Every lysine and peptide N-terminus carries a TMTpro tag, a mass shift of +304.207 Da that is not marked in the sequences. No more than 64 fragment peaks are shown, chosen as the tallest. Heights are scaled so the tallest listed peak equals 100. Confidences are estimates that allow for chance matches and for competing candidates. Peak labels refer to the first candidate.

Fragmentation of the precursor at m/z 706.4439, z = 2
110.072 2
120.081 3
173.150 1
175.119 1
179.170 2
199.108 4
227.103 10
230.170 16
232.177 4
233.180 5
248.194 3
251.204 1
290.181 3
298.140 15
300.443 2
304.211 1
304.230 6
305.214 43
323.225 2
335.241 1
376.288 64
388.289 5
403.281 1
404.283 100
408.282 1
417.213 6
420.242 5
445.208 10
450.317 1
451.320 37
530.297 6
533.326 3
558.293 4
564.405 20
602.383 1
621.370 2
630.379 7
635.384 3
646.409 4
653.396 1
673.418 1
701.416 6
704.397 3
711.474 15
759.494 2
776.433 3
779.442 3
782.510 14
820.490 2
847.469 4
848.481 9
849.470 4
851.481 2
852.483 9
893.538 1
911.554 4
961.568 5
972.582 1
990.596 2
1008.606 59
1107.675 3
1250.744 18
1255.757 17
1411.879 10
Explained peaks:
| m/z | ion |
|---|---|
| 404.283 | b1 |
| 376.288 | a1 |
| 1008.606 | y6 |
| 305.214 | tag ion |
| 451.320 | y1 |
| 564.405 | y2 |
| 298.140 | internal PEA |
| 711.474 | y3 |
| 782.510 | y4 |
| 1411.879 | parent |
| 227.103 | internal PE |
| 445.208 | internal PEAF |
| 848.481 | b5 |
| 630.379 | b3 |
| 701.416 | b4 |
| 961.568 | b6 |
| 199.108 | internal PE-28 |
| 911.554 | y5 |
| 558.293 | internal PEAFL |
| 120.081 | imm. F |
| 990.596 | y6-18 |
| 820.490 | a5 |
| 602.383 | a3 |
| 673.418 | a4 |
| 893.538 | y5-18 |
Best match: VPEAFLK
Match confidence: 99%
Modifications: only the fixed ones
Chemical formula: C55[13C]14H112N10[15N]4O16
Theoretical neutral mass: 1410.8732 Da
Precursor mass error: +0.0 ppm
Intensity explained: 74%
Source protein: NAD(P)H oxidoreductase RTN4IP1, mitochondrial (RTN4IP1, Q8WWV3)
Organism: Homo sapiens

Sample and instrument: Source organism: Homo sapiens. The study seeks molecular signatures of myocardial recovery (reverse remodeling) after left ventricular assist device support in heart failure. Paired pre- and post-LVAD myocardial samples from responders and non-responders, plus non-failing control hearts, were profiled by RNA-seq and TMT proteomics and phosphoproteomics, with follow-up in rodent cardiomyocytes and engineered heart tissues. The enzyme used for digestion was trypsin. Run on Q Exactive HF-X. Processing: isotope clusters collapsed and converted to charge 1; other peaks left as measured.